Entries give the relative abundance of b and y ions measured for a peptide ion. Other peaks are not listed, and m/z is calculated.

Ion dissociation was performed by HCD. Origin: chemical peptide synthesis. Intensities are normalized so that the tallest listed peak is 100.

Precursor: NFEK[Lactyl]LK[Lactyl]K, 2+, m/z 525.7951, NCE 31
147.113 Th, 100 [y1];
262.119 Th, 25 [b2];
330.718 Th, 1 [y4^2];
347.229 Th, 69 [y2];
391.161 Th, 11 [b3];
460.313 Th, 33 [y3];
468.774 Th, 18 [y6^2];
591.277 Th, 16 [b4];
660.429 Th, 48 [y4];
789.472 Th, 82 [y5];
904.477 Th, 4 [b6];
936.540 Th, 5 [y6]

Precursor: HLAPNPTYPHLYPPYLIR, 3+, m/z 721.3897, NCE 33
175.119 Th, 68 [y1];
251.150 Th, 100 [b2];
322.187 Th, 30 [b3];
496.253 Th, 12 [b9^2];
533.283 Th, 17 [b5];
564.783 Th, 27 [b10^2];
621.325 Th, 15 [b11^2];
634.861 Th, 20 [y10^2];
758.456 Th, 92 [y6];
815.443 Th, 15 [y13^2];
894.447 Th, 29 [b8];
920.991 Th, 18 [y15^2];
921.519 Th, 56 [y7];
956.509 Th, 24 [y16^2];
1034.603 Th, 31 [y8];
1171.662 Th, 16 [y9];
1268.715 Th, 90 [y10]

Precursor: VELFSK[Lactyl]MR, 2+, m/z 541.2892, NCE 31
175.119 Th, 14 [y1];
229.118 Th, 100 [b2];
297.157 Th, 1 [y4^2];
306.159 Th, 8 [y2];
342.202 Th, 21 [b3];
370.692 Th, 6 [y5^2];
427.234 Th, 2 [y6^2];
454.233 Th, 5 [b7^2];
489.271 Th, 3 [b4];
506.276 Th, 11 [y3];
576.303 Th, 3 [b5];
593.308 Th, 77 [y4];
740.376 Th, 72 [y5];
853.460 Th, 78 [y6];
907.459 Th, 1 [b7];
982.503 Th, 21 [y7]

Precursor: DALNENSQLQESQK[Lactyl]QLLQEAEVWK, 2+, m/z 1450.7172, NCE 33
333.192 Th, 59 [y2];
561.303 Th, 52 [y4];
632.340 Th, 54 [y5];
761.383 Th, 80 [y6];
889.441 Th, 49 [y7];
1002.525 Th, 100 [y8];
1243.668 Th, 49 [y10];
1443.784 Th, 54 [y11]

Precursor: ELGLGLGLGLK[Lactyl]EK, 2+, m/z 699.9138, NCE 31
147.113 Th, 50 [y1];
243.134 Th, 42 [b2];
276.155 Th, 5 [y2];
300.155 Th, 75 [b3];
380.234 Th, 5 [y6^2];
476.271 Th, 17 [y3];
562.340 Th, 2 [b11^2];
583.345 Th, 13 [b6];
589.356 Th, 7 [y4];
646.377 Th, 59 [y5];
753.451 Th, 4 [b8];
759.461 Th, 20 [y6];
816.483 Th, 90 [y7];
929.567 Th, 19 [y8];
986.588 Th, 100 [y9];
1099.672 Th, 2 [y10];
1156.694 Th, 37 [y11]

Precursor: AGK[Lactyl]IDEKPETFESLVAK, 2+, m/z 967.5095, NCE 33
129.066 Th, 2 [b2];
147.113 Th, 15 [y1];
218.150 Th, 24 [y2];
317.218 Th, 15 [y3];
329.182 Th, 100 [b3];
430.302 Th, 5 [y4];
442.266 Th, 13 [b4];
517.334 Th, 9 [y5];
557.293 Th, 6 [b5];
624.845 Th, 3 [y11^2];
646.377 Th, 3 [y6];
686.336 Th, 7 [b6];
709.346 Th, 4 [b12^2];
752.862 Th, 5 [b13^2];
814.430 Th, 4 [b7];
894.493 Th, 5 [y8];
1120.589 Th, 57 [y10];
1141.573 Th, 4 [b10];
1248.683 Th, 12 [y11];
1377.726 Th, 7 [y12];
1417.685 Th, 3 [b12];
1492.753 Th, 15 [y13];
1504.717 Th, 6 [b13];
1605.837 Th, 5 [y14];
1617.801 Th, 3 [b14]

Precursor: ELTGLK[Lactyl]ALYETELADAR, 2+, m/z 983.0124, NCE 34
175.119 Th, 15 [y1];
243.134 Th, 14 [b2];
246.156 Th, 96 [y2];
344.182 Th, 4 [b3];
361.183 Th, 11 [y3];
401.203 Th, 16 [b4];
432.220 Th, 8 [y4];
514.287 Th, 7 [b5];
545.304 Th, 16 [y5];
674.347 Th, 8 [y6];
714.403 Th, 4 [b6];
775.394 Th, 30 [y7];
785.440 Th, 7 [b7];
898.524 Th, 2 [b8];
904.437 Th, 35 [y8];
1067.500 Th, 86 [y9];
1180.584 Th, 71 [y10];
1251.622 Th, 100 [y11];
1451.738 Th, 50 [y12];
1564.822 Th, 6 [y13];
1621.843 Th, 12 [y14];
1722.891 Th, 5 [y15]

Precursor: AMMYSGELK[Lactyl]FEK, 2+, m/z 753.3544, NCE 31
147.113 Th, 13 [y1];
203.085 Th, 100 [b2];
276.155 Th, 7 [y2];
334.125 Th, 26 [b3];
423.224 Th, 28 [y3];
433.237 Th, 3 [y6^2];
497.189 Th, 2 [b4];
505.264 Th, 3 [y8^2];
584.221 Th, 3 [b5];
586.795 Th, 3 [y9^2];
623.340 Th, 19 [y4];
641.242 Th, 1 [b6];
736.424 Th, 17 [y5];
865.467 Th, 5 [y6];
883.369 Th, 1 [b8];
922.488 Th, 39 [y7];
1009.520 Th, 79 [y8];
1172.583 Th, 60 [y9];
1303.624 Th, 26 [y10]

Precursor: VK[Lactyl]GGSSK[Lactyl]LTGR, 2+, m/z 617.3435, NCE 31
175.119 Th, 77 [y1];
232.140 Th, 4 [y2];
251.137 Th, 1 [b5^2];
300.192 Th, 36 [b2];
333.188 Th, 11 [y3];
367.214 Th, 1 [y6^2];
414.235 Th, 2 [b4];
446.272 Th, 5 [y4];
501.267 Th, 1 [b5];
530.288 Th, 1 [b10^2];
567.809 Th, 13 [y10^2];
646.388 Th, 6 [y5];
733.420 Th, 6 [y6];
788.415 Th, 1 [b7];
820.452 Th, 5 [y7];
877.474 Th, 15 [y8];
934.495 Th, 100 [y9];
1134.611 Th, 3 [y10]

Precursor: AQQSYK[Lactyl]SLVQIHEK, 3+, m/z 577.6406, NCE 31
147.113 Th, 24 [y1];
200.103 Th, 100 [b2];
207.111 Th, 10 [y3^2];
276.155 Th, 19 [y2];
327.682 Th, 16 [y5^2];
328.162 Th, 16 [b3];
377.216 Th, 6 [y6^2];
389.690 Th, 3 [b6^2];
413.214 Th, 63 [y3];
415.194 Th, 4 [b4];
433.206 Th, 5 [b7^2];
433.758 Th, 6 [y7^2];
477.274 Th, 13 [y8^2];
526.298 Th, 35 [y4];
654.357 Th, 84 [y5];
658.864 Th, 14 [y10^2];
702.380 Th, 16 [y11^2];
753.425 Th, 96 [y6];
766.409 Th, 10 [y12^2];
865.405 Th, 1 [b7];
866.509 Th, 23 [y7];
953.541 Th, 69 [y8];
1153.658 Th, 5 [y9];
1316.721 Th, 5 [y10];
1318.700 Th, 1 [b11]

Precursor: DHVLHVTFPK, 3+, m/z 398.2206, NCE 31
147.113 Th, 63 [y1];
233.126 Th, 2 [b4^2];
244.166 Th, 100 [y2];
253.093 Th, 57 [b2];
301.656 Th, 40 [b5^2];
351.190 Th, 17 [b6^2];
352.162 Th, 34 [b3];
364.708 Th, 10 [y6^2];
391.234 Th, 14 [y3];
401.714 Th, 37 [b7^2];
421.250 Th, 4 [y7^2];
465.246 Th, 34 [b4];
470.784 Th, 15 [y8^2];
475.248 Th, 1 [b8^2];
492.282 Th, 32 [y4];
591.350 Th, 31 [y5];
602.305 Th, 32 [b5];
701.373 Th, 4 [b6];
728.409 Th, 8 [y6];
802.421 Th, 7 [b7];
841.493 Th, 1 [y7]

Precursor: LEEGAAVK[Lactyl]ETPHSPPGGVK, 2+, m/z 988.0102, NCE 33
147.113 Th, 7 [y1];
243.134 Th, 20 [b2];
457.277 Th, 10 [y5];
554.330 Th, 100 [y6];
571.272 Th, 18 [b6];
641.362 Th, 30 [y7];
670.341 Th, 12 [b7];
738.396 Th, 8 [y14^2];
802.426 Th, 9 [y16^2];
875.473 Th, 50 [y9];
976.521 Th, 23 [y10];
1105.564 Th, 22 [y11];
1305.680 Th, 48 [y12];
1404.748 Th, 19 [y13];
1421.691 Th, 12 [b13];
1475.785 Th, 17 [y14]

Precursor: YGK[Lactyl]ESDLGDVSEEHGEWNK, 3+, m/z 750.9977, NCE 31
147.113 Th, 39 [y1];
221.092 Th, 15 [b2];
261.156 Th, 22 [y2];
319.145 Th, 6 [b5^2];
385.683 Th, 3 [y6^2];
421.208 Th, 100 [b3];
447.235 Th, 25 [y3];
450.204 Th, 6 [y7^2];
514.725 Th, 1 [y8^2];
550.251 Th, 20 [b4];
558.241 Th, 13 [y9^2];
607.775 Th, 16 [y10^2];
633.299 Th, 27 [y5];
637.283 Th, 6 [b5];
665.289 Th, 7 [y11^2];
693.800 Th, 28 [y12^2];
752.310 Th, 12 [b6];
770.358 Th, 17 [y6];
807.855 Th, 6 [y14^2];
838.358 Th, 1 [b15^2];
851.371 Th, 40 [y15^2];
865.394 Th, 2 [b7];
899.401 Th, 10 [y7];
915.892 Th, 22 [y16^2];
922.415 Th, 3 [b8];
1015.951 Th, 2 [y17^2];
1028.443 Th, 6 [y8];
1037.442 Th, 7 [b9];
1044.461 Th, 9 [y18^2];
1115.475 Th, 32 [y9];
1214.544 Th, 8 [y10];
1329.571 Th, 4 [y11];
1352.585 Th, 1 [b12];
1386.592 Th, 22 [y12];
1499.676 Th, 1 [y13];
1701.735 Th, 2 [y15]